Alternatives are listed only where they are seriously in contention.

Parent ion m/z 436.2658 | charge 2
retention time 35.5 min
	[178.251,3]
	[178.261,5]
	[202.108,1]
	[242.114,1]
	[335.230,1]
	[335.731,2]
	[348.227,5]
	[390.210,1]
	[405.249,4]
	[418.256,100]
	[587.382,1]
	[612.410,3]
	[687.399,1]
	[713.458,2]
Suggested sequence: GTTPLAIAK
ID confidence: very likely
Modifications: none | Elemental formula: C39H70N10O12 | Theoretical neutral mass: 870.5175 Da | Precursor mass error: -0.5 ppm | Matched intensity: 9% | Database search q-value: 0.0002 | Source protein: Ankyrin-1 (ANK1, P16157) | Protein's organism: Homo sapiens | Order not fixed by the main ion series: G1-T2, P4-K9
Matched peaks:
- b3-H2O, 242.114
- y7-H2O(2+), 348.227
- y6, 612.410
- y7, 713.458

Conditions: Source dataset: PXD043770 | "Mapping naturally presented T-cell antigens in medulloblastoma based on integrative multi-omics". Sample origin: Homo sapiens. Sample details: material: brain tumor tissue; clinical group: medulloblastoma; extract: HLA class I immunoprecipitation (W6/32). The samples were not digested with a protease. The instrument was Orbitrap Fusion Lumos, and the fragmentation method was CID.